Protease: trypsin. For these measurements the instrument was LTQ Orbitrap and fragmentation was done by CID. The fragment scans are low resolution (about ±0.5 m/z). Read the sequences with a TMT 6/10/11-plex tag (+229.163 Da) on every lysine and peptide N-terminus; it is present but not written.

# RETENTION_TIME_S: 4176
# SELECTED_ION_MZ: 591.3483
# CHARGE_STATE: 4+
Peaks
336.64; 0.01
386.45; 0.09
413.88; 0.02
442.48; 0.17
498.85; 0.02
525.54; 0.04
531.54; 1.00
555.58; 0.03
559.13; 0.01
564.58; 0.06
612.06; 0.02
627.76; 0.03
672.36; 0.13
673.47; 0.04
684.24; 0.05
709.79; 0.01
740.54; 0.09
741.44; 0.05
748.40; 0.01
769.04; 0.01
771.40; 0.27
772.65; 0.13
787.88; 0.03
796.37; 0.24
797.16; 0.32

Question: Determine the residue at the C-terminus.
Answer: Residue: lysine (K).

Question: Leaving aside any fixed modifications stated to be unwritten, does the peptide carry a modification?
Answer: No reportable modification.

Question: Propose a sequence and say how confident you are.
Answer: SELLVPGSQLILGPHESK
How sure: confident, 99%

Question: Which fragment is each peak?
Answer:
442.48 → y6(2+)
555.58 → y8(2+)
612.06 → y9(2+)
796.37 → y13(2+)
531.54 → y13(3+)
564.58 → y14(3+)
672.36 → b4
771.40 → b5
386.45 → b5(2+)
740.54 → b12(2+)
673.47 → b4 M+1

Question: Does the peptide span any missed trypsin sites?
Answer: No.

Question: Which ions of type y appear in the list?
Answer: y6, y8, y9, y13 and y14.

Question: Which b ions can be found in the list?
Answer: b4, b5 and b12.

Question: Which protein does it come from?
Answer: Ribonucleases P/MRP protein subunit POP1 (POP1, Q99575), residues 577 to 594.